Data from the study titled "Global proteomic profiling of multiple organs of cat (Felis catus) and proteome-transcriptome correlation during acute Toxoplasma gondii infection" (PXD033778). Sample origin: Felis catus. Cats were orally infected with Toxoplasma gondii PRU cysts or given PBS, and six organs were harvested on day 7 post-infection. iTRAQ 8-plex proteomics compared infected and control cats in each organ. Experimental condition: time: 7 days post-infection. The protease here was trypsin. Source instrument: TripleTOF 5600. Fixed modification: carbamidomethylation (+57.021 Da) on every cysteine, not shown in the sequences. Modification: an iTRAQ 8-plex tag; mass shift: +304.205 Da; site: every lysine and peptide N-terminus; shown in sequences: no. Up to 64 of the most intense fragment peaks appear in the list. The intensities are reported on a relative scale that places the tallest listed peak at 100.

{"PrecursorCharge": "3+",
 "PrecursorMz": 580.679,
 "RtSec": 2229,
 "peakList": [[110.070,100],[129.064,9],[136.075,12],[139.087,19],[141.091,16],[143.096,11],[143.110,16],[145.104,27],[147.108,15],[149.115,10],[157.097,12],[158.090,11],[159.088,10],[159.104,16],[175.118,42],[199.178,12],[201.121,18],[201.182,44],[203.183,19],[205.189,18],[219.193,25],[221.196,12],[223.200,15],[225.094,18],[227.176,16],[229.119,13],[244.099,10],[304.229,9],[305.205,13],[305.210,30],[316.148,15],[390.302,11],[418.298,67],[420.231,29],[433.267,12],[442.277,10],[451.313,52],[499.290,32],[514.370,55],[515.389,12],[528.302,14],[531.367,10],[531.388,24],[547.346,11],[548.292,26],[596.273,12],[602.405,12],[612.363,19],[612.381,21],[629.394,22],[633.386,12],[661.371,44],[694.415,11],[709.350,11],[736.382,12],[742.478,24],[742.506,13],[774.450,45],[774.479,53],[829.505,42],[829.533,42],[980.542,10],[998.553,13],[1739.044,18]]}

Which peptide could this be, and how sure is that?
- LLAGDHSIDLLLR: 99%

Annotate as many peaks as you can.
{"110.07": "imm H", "129.06": "int(AG)", "158.09": "y1-NH3", "175.12": "y1", "199.18": "int(LL-CO)", "201.12": "int(SI)", "227.18": "int(LL)", "229.12": "int(ID)", "305.21": "whole tag", "316.15": "int(SID)", "390.30": "a1", "418.30": "b1", "514.37": "y4", "531.39": "b2", "612.36": "y5-NH3", "629.39": "y5", "661.37": "b10-H2O++", "742.48": "y6", "774.45": "b12-H2O++", "829.51": "y7", "980.54": "b7-H2O", "998.55": "b7"}